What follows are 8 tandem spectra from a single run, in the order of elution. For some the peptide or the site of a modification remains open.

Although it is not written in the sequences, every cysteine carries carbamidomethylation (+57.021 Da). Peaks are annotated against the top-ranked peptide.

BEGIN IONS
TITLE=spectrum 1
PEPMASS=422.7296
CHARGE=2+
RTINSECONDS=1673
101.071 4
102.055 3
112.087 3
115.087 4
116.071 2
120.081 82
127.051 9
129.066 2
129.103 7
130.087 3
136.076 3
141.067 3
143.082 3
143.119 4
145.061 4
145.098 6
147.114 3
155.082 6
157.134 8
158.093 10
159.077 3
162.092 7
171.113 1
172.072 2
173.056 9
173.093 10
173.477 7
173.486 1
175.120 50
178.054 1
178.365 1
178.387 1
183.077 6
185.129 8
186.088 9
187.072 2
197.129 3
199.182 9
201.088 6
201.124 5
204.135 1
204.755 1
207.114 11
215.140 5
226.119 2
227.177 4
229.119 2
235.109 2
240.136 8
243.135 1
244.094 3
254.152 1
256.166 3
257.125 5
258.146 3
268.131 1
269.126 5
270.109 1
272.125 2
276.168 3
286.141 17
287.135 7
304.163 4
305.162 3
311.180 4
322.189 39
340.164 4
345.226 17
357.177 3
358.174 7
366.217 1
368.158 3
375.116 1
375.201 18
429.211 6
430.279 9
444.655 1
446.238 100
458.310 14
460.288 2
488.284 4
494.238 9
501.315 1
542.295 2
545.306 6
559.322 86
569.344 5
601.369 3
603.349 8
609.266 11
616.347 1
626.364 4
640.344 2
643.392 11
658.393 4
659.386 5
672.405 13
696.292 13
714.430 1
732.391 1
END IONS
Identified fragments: y1 at 175.12; y2 at 304.16; y3 at 375.20; y4 at 446.24; y5 at 559.32; y6 at 672.41; b2 at 173.06; b3 at 286.14; y1-17 at 158.09; y2-17 at 287.14; y3-17 at 358.17; y4-17 at 429.21; y5-17 at 542.30; b3-18 at 268.13; a2 at 145.06; a3 at 258.15; AA-28 internal at 115.09; AA internal at 143.08; LA-28 internal at 157.13; AE-28 internal at 173.09; AE-18 internal at 183.08; LA internal at 185.13; IL-28 internal at 199.18; AE internal at 201.09; DI-28 internal at 201.12; IL internal at 227.18; DI internal at 229.12; LAA internal at 256.17; AAE internal at 272.13; Imm-E at 102.06; Imm-R-17 at 112.09
Match: GDILAAER
Conf.: highly likely
Modified residues: none; Bond coverage: 6 of 7; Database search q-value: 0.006; Taxon: Nitratidesulfovibrio vulgaris

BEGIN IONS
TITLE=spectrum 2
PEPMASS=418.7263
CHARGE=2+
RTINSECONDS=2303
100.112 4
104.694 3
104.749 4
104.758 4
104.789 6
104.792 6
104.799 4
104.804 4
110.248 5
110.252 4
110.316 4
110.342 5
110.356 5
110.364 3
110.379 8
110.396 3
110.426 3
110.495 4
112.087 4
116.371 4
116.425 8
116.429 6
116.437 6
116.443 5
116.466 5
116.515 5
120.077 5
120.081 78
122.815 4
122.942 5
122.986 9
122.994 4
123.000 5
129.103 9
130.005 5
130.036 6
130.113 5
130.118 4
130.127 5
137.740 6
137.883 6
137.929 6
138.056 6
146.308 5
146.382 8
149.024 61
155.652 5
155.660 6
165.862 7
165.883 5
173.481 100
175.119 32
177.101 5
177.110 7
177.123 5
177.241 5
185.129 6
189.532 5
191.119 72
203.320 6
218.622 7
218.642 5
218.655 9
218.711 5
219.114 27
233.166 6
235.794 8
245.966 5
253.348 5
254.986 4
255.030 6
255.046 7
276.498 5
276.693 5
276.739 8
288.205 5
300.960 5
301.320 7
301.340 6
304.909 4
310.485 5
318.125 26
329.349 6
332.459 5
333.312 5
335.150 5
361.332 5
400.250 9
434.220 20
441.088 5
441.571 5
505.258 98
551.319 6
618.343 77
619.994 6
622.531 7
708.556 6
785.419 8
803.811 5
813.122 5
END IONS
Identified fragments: y1 at 175.12; y2 at 335.15; y3 at 434.22; y4 at 505.26; y5 at 618.34; b2 at 219.11; y2-17 at 318.13; a2 at 191.12; IA internal at 185.13; Imm-R-17 at 112.09; Imm-F at 120.08
Match: AFIAVCR
Conf.: more likely than not

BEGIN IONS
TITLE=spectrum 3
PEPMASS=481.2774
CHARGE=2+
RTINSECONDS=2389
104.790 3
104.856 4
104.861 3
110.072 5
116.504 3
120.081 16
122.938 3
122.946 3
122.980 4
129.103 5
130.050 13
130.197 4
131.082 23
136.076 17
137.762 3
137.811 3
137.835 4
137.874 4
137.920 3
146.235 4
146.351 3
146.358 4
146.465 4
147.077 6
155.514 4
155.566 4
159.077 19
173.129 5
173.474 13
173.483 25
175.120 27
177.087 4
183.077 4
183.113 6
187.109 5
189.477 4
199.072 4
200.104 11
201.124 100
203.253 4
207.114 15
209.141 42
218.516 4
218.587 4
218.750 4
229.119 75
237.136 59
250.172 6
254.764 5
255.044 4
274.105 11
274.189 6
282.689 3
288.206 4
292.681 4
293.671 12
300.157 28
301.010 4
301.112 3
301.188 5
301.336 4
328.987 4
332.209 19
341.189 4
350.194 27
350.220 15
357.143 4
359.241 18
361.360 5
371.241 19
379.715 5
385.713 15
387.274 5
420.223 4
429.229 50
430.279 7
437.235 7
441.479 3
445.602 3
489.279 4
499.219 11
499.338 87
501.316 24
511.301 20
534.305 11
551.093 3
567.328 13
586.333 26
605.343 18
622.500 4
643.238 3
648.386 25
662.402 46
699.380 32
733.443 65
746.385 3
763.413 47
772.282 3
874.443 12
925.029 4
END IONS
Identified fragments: none
Match: none found

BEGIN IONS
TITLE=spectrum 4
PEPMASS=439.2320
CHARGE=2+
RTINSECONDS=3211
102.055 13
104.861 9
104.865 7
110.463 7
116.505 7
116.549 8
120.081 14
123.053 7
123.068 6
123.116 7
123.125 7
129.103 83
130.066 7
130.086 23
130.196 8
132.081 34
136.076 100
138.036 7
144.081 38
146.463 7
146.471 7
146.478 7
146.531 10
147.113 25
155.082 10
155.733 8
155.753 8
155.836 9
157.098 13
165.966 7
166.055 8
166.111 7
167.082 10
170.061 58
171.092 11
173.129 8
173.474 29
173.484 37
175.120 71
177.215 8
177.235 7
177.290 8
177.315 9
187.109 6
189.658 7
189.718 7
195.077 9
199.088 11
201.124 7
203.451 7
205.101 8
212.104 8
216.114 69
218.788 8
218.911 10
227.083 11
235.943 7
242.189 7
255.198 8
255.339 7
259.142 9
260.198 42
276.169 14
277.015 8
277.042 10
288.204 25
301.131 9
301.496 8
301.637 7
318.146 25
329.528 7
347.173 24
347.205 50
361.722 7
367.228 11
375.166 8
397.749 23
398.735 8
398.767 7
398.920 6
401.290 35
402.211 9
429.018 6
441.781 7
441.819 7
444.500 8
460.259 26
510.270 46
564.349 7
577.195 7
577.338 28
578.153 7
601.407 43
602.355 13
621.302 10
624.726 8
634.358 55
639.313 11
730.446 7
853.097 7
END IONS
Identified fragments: none
Match: no peptide assigned

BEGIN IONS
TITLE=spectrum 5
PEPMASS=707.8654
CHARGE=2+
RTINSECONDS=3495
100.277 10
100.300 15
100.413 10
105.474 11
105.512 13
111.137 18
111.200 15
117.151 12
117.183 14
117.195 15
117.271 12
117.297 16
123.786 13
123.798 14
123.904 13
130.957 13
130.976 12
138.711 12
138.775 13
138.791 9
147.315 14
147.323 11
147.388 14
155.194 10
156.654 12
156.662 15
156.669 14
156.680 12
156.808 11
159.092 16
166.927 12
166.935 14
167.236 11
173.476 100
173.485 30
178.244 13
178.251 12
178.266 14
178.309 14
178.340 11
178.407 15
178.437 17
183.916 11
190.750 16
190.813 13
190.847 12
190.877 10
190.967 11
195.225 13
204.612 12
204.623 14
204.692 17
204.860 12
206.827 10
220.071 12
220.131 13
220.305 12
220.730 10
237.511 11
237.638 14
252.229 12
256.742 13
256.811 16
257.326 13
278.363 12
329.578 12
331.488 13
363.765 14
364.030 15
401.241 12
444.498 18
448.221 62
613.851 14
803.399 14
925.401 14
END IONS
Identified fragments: none
Match: none found

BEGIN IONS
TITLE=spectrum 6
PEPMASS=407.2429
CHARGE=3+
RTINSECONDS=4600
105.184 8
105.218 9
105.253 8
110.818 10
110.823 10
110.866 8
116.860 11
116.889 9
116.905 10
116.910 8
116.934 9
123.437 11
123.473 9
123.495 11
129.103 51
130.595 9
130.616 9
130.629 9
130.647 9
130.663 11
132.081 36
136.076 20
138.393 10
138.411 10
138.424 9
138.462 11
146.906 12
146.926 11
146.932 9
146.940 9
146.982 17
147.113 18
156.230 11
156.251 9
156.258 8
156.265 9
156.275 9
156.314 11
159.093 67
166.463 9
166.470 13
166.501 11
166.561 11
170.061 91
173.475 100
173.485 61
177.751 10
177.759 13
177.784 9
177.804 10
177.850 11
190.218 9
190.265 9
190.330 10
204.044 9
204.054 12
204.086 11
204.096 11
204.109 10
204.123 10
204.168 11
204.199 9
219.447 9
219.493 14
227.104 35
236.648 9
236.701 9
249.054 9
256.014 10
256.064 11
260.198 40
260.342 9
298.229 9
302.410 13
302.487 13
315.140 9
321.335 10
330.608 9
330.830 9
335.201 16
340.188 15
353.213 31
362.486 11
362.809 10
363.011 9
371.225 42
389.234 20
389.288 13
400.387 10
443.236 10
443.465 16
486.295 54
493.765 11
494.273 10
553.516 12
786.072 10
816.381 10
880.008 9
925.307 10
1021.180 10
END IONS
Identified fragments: none
Match: no reliable match

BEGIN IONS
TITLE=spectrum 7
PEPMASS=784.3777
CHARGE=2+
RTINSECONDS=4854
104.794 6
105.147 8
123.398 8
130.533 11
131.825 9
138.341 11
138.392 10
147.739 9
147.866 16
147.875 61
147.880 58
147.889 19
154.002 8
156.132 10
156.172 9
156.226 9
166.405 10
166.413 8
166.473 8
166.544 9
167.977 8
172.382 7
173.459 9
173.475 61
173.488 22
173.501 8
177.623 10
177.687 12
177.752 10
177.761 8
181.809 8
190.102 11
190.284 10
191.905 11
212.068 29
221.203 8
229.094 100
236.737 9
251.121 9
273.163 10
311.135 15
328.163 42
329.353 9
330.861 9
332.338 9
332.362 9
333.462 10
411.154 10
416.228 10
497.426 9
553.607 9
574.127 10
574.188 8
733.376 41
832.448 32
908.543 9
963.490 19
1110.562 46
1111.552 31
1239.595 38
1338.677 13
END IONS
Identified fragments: none
Match: no reliable match

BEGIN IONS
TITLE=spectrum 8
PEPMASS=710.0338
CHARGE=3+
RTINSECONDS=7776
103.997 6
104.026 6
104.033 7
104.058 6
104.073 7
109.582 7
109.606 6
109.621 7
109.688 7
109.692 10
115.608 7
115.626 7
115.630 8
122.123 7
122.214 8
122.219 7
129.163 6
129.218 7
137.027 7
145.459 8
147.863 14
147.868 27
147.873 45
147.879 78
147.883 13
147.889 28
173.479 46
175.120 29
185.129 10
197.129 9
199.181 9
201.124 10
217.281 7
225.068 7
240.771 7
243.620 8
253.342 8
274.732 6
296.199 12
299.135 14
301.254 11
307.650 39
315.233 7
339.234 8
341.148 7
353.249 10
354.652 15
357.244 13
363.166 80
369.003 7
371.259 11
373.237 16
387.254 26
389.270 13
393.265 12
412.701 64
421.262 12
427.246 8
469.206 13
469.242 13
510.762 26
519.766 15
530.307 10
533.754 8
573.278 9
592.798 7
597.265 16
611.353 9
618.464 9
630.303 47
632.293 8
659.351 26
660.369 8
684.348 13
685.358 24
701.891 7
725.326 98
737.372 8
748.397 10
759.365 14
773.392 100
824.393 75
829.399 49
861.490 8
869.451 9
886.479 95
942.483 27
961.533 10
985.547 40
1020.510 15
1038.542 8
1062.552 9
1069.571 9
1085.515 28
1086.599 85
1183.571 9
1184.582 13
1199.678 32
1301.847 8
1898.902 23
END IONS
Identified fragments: none
Match: no confident match
A peptide near this m/z would explain some peaks: GGLHTFAPSSEVIAQGPWDR (3+), giving y1 at 175.12; y4 at 573.28; y5 at 630.30; b7 at 684.35; y7 at 829.40; y8 at 942.48; b12 at 1183.57

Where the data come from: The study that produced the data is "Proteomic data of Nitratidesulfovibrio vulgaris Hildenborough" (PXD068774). Organism: Nitratidesulfovibrio vulgaris str. Hildenborough. Sample details: strain: Hildenborough DSM 644; material: whole cell pellet; treatment: no sulfamethoxazole; dose: 0 µM; medium: hydrogen, acetate, sulfate; time: day 31, late stationary phase; extract: tryptic digest of crude extract. The sample was digested using trypsin. Measured on Orbitrap Fusion (HCD).